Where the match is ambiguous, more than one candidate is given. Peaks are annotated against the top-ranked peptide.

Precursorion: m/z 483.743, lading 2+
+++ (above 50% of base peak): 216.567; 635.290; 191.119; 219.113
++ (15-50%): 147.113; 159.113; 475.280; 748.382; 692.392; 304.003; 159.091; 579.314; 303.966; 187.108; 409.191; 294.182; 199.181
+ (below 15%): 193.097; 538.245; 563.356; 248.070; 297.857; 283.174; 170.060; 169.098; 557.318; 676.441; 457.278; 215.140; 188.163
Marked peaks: 147.11: y1, 409.19: y3, 538.25: y4, 635.29: y5, 748.38: y6, 219.11: b2, 191.12: a2
Call: AFLPEMMK
Reliability: confident, 99%
Mods: none
Elemental formula: C44H71N9O11S2
Protein: Estradiol 17-beta-dehydrogenase 11 (HSD17B11, Q2KIS5)
Taxon: Bos taurus
Observed mass: 965.471 Da
Stretches of unproven order: A1-F2

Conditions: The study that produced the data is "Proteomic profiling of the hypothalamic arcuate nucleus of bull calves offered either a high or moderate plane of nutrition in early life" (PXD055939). The sample derives from Bos taurus. Proteins were subjected to digestion with trypsin. The mass spectrometer used was Q Exactive HF, with HCD as the fragmentation method.